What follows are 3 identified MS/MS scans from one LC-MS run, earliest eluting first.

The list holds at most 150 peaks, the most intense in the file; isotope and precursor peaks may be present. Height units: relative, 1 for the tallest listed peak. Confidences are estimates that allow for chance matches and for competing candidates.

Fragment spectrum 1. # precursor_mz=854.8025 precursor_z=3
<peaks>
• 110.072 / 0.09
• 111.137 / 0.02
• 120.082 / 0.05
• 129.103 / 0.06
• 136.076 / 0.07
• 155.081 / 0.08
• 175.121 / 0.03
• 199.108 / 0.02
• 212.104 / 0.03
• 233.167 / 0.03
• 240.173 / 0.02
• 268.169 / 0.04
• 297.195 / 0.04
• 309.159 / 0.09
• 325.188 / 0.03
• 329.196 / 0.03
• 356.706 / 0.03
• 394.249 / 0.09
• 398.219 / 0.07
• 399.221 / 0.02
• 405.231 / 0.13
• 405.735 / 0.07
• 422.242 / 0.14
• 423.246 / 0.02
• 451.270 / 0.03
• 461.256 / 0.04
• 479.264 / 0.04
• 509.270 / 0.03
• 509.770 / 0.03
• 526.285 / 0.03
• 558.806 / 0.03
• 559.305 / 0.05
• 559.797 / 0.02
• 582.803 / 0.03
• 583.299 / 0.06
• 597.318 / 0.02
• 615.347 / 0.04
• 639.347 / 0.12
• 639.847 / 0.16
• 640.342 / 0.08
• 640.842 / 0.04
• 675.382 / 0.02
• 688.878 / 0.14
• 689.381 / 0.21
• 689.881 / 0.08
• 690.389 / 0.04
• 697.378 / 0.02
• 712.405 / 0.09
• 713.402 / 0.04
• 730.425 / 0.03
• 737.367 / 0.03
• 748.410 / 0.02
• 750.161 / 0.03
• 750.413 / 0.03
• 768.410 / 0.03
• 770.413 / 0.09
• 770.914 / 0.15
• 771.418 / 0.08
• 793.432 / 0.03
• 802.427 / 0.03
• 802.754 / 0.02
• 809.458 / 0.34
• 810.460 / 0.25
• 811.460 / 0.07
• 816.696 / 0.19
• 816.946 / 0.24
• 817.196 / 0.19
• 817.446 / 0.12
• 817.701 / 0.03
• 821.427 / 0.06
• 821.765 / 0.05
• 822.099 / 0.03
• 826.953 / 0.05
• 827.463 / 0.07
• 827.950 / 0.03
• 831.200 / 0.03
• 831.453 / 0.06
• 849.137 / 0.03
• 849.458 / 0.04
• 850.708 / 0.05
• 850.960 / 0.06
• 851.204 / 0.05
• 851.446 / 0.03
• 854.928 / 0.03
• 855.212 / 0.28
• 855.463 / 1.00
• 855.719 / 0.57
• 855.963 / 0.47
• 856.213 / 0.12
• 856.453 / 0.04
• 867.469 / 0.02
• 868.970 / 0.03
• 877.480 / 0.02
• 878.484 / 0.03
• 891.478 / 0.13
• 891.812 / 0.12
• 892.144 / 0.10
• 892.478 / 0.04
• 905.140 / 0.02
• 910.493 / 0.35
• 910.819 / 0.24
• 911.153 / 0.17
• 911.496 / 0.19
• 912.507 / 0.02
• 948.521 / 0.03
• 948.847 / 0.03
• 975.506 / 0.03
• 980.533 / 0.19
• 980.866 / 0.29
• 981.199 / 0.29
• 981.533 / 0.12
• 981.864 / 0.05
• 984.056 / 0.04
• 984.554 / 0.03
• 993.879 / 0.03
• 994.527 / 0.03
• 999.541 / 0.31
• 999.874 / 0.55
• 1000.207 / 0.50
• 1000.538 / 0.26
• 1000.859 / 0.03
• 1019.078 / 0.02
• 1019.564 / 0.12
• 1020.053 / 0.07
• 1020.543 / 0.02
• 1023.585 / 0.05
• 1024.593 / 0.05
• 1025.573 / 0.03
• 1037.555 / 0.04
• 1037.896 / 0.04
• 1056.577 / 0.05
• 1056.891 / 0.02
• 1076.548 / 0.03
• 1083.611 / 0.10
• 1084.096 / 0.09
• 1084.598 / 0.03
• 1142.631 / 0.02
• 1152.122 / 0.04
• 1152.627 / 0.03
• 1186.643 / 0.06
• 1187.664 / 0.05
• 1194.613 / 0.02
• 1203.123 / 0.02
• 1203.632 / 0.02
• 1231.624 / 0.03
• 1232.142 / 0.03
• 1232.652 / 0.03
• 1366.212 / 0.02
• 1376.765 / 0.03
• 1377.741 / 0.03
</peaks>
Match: FLHQAGGRPEALVYLTPPPELTR
How sure: firm, 99%
Close rivals: none in contention
Peaks accounted for:
m/z 910.493: y8
m/z 809.458: y7
m/z 810.460: y7 isotope
m/z 689.381: b13++ isotope
m/z 911.496: y8 isotope
m/z 639.847: b12++ isotope
m/z 770.914: b14++ isotope
m/z 688.878: b13++
m/z 405.231: y7++
m/z 639.347: b12++
m/z 110.072: immonium H
m/z 770.413: b14++
m/z 712.405: y6
m/z 771.418: b14++ 2nd isotope
m/z 689.881: b13++ 2nd isotope
m/z 405.735: y7++ isotope
m/z 398.219: b3
m/z 136.076: immonium Y
m/z 811.460: y7 2nd isotope
m/z 1186.643: y10
m/z 1023.585: y9
m/z 120.082: immonium F
m/z 826.953: b15++
m/z 1024.593: y9 isotope
m/z 849.458: b8-H2O
m/z 690.389: b13++ 3rd isotope
m/z 713.402: y6 isotope
m/z 615.347: y5
m/z 175.121: y1
m/z 356.706: y6++
m/z 849.137: precursor-NH3+++
m/z 582.803: b11++
m/z 233.167: a2
m/z 868.970: b16-NH3++
m/z 1076.548: b10-NH3
m/z 526.285: b4
m/z 1376.765: b13
m/z 877.480: b16++
m/z 912.507: y8 2nd isotope
m/z 597.318: b5
m/z 867.469: b8
m/z 399.221: b3 isotope
m/z 1142.631: y21-H2O++
m/z 1019.078: y19++

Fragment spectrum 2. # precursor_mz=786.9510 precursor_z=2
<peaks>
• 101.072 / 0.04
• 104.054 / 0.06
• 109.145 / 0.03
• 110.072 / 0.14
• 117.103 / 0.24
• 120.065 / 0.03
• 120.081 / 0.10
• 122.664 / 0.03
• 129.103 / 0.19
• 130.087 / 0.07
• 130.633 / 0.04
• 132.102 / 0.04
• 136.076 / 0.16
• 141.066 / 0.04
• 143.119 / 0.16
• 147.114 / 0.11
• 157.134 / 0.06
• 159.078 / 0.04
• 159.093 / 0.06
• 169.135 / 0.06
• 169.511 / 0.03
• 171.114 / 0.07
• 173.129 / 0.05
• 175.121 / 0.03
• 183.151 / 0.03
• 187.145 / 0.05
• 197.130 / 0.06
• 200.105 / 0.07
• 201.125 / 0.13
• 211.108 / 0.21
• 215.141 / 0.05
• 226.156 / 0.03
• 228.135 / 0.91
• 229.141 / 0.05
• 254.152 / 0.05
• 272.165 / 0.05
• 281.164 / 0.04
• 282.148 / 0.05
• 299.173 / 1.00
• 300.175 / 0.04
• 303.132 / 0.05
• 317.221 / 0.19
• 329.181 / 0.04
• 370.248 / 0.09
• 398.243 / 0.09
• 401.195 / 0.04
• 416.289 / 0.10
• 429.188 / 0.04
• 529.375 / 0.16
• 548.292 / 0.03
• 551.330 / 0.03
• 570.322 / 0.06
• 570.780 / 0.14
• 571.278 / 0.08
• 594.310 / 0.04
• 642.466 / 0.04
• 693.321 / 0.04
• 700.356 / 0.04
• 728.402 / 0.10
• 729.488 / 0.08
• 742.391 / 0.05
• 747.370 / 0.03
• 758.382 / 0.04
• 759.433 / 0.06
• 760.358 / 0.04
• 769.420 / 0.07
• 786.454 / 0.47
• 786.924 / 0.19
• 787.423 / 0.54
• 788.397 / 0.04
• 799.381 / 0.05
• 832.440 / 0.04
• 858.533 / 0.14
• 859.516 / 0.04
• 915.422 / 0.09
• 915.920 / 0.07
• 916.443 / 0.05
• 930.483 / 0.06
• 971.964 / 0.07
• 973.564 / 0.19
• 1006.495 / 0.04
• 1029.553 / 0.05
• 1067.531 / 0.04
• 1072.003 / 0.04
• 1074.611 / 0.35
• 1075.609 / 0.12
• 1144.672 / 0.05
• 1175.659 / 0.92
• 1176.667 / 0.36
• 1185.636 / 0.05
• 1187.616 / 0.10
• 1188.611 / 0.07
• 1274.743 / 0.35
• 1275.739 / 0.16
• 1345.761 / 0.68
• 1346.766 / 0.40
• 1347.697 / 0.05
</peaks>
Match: VQAVTTDESILVGIK
How sure: firm, 99%
Close rivals: none in contention
Peaks accounted for:
m/z 299.173: b3
m/z 1175.659: y11
m/z 228.135: b2
m/z 1345.761: y13
m/z 1346.766: y13 isotope
m/z 1176.667: y11 isotope
m/z 1074.611: y10
m/z 211.108: b2-NH3
m/z 129.103: y1-H2O
m/z 973.564: y9
m/z 317.221: y3
m/z 143.119: internal AV-CO
m/z 529.375: y5
m/z 858.533: y8
m/z 201.125: internal VT
m/z 1075.609: y10 isotope
m/z 147.114: y1
m/z 416.289: y4
m/z 370.248: a4
m/z 398.243: b4
m/z 729.488: y7
m/z 171.114: internal AV
m/z 200.105: internal QA
m/z 130.087: y1-NH3
m/z 282.148: b3-NH3
m/z 229.141: b2 isotope
m/z 173.129: internal VT-CO
m/z 300.175: b3 isotope
m/z 281.164: b3-H2O
m/z 101.072: immonium Q

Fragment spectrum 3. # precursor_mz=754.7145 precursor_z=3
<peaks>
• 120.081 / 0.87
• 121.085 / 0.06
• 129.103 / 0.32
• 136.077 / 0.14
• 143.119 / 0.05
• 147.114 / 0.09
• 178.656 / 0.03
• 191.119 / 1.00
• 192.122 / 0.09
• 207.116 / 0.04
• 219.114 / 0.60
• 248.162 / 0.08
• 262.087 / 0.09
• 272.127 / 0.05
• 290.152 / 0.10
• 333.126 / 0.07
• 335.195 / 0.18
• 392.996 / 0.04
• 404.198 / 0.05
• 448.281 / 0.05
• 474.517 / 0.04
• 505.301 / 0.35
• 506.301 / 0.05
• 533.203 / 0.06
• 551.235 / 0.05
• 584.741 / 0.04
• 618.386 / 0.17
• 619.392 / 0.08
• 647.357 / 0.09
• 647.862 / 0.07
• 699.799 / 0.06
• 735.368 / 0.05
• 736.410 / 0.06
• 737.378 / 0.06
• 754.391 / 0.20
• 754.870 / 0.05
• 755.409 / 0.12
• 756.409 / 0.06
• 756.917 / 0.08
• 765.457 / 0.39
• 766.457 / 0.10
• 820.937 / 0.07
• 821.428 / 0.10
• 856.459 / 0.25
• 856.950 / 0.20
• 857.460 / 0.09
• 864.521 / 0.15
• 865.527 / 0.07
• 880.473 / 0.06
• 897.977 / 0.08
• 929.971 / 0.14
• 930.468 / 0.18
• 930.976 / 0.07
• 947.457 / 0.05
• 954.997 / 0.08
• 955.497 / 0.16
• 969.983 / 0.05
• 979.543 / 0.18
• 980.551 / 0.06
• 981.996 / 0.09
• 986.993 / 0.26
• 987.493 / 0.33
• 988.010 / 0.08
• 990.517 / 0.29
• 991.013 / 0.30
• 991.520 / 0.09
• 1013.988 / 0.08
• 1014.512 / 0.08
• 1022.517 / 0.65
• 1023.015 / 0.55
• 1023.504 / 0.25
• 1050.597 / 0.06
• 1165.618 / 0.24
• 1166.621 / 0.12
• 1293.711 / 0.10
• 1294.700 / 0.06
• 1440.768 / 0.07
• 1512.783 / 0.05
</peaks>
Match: AFANM(ox)AEAFKDADVFLGLSTK
How sure: firm, 99%
Close rivals: none in contention
Peaks accounted for:
m/z 191.119: a2
m/z 120.081: immonium F
m/z 1022.517: y19++
m/z 219.114: b2
m/z 1023.015: y19++ isotope
m/z 765.457: y7
m/z 505.301: y5
m/z 987.493: y18++ isotope
m/z 129.103: y1-H2O
m/z 991.013: y19-CH4SO++ isotope
m/z 990.517: y19-CH4SO++
m/z 986.993: y18++
m/z 856.459: y16++
m/z 1165.618: y11
m/z 335.195: y3
m/z 979.543: y9
m/z 930.468: y17++ isotope
m/z 618.386: y6
m/z 955.497: y18-CH4SO++ isotope
m/z 864.521: y8
m/z 929.971: y17++
m/z 1166.621: y11 isotope
m/z 766.457: y7 isotope
m/z 1293.711: y12
m/z 290.152: b3
m/z 991.520: y19-CH4SO++ 2nd isotope
m/z 192.122: a2 isotope
m/z 647.357: y12++
m/z 262.087: internal NM(ox)
m/z 147.114: y1
m/z 897.977: y17-CH4SO++
m/z 248.162: y2
m/z 619.392: y6 isotope
m/z 1013.988: y19-NH3++
m/z 954.997: y18-CH4SO++
m/z 647.862: y12++ isotope
m/z 333.126: internal ANM(ox)
m/z 1440.768: y13
m/z 930.976: y17++ 2nd isotope
m/z 865.527: y8 isotope
m/z 820.937: y15++
m/z 980.551: y9 isotope
m/z 121.085: immonium F isotope
m/z 1050.597: y10
m/z 699.799: b13++
m/z 448.281: y4
m/z 506.301: y5 isotope
m/z 404.198: b4
m/z 551.235: b5
m/z 272.127: internal AEA

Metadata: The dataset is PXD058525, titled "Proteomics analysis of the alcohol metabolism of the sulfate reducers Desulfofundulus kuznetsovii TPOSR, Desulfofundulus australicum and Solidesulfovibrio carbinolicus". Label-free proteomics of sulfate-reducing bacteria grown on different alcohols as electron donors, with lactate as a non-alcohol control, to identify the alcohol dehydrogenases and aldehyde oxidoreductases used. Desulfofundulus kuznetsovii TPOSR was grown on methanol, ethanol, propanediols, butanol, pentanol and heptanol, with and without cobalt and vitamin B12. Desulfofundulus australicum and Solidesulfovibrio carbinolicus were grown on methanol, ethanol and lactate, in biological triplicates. Experimental condition: material: cells; genotype: wild type; treatment: electron donor: methanol; dose: 20 mM; medium: sulfate basal medium with cobalt and vitamin B12; time: mid-exponential phase. Proteolysis was carried out with trypsin. Data were collected with HCD fragmentation on Orbitrap Exploris 480.